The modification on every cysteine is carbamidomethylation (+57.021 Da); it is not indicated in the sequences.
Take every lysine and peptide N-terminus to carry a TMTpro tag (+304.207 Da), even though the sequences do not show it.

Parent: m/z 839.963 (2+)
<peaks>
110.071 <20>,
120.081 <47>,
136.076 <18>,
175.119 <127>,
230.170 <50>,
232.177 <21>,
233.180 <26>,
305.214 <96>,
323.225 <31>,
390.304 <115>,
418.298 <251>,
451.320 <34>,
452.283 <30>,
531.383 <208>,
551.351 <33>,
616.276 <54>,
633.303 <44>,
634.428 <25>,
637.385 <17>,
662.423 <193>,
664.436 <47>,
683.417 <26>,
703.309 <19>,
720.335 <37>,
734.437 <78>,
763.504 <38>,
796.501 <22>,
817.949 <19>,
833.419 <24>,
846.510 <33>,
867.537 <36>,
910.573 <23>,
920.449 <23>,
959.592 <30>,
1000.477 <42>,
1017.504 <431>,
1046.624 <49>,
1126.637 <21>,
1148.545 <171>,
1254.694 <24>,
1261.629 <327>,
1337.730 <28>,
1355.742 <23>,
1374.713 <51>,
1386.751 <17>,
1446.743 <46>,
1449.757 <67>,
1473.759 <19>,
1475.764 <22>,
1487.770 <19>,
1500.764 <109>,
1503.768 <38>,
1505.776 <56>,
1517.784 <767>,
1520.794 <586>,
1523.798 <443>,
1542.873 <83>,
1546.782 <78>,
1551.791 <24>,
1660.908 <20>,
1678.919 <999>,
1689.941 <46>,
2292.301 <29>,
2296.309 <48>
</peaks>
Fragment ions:
| m/z | ion |
|---|---|
| 1678.919 | p |
| 1017.504 | y9 |
| 1261.629 | y11 |
| 418.298 | b1 |
| 531.383 | b2 |
| 662.423 | b3 |
| 1148.545 | y10 |
| 175.119 | y1 |
| 390.304 | a1 |
| 305.214 | cleaved tag |
| 616.276 | y5-NH3 |
| 1046.624 | b7 |
| 633.303 | y5 |
| 1000.477 | y9-NH3 |
| 720.335 | y6 |
| 846.510 | b5 |
| 959.592 | b6 |
| 634.428 | a3 |
| 833.419 | y7 |
| 920.449 | y8 |
| 703.309 | y6-NH3 |
Peptide: ILMPSLSPTMER, probability 0.99
Calculated mass: 1677.9118 Da
Explained intensity: 50%

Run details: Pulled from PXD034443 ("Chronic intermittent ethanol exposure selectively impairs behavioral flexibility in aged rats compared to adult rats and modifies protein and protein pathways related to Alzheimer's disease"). This sample is of Rattus norvegicus origin. Proteins were proteolysed with trypsin. For these measurements the instrument was Q Exactive HF.